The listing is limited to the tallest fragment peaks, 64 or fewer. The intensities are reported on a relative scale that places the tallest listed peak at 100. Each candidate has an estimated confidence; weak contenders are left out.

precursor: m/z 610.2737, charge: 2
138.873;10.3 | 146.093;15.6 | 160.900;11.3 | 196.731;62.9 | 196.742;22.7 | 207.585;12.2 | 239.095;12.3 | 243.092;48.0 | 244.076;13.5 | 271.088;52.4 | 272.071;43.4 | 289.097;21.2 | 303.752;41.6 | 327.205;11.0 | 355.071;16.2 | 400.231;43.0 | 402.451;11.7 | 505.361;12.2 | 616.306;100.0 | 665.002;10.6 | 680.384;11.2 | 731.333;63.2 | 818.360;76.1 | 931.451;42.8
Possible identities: {"QC(cam)ISN(deam)SEAGPR": "99%"}
Modified residues: carbamidomethylation on C2 and deamidation on N5
Chemical formula: C47H78N16O20S
Bond coverage: 5 of 10
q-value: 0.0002
Precursor neutral mass: 1218.533 Da
Fragment annotation:
- 271.088: b2-H2O
- 272.071: b2-NH3
- 289.097: b2
- 400.231: y4
- 616.306: y6
- 731.333: y7
- 818.360: y8
- 931.451: y9

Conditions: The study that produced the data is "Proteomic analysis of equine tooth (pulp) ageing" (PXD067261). The sample derives from Equus caballus. Conditions of this sample: material: dental pulp of cheek tooth; extract: guanidine hydrochloride extract. enzyme=trypsin. Run on Q Exactive HF.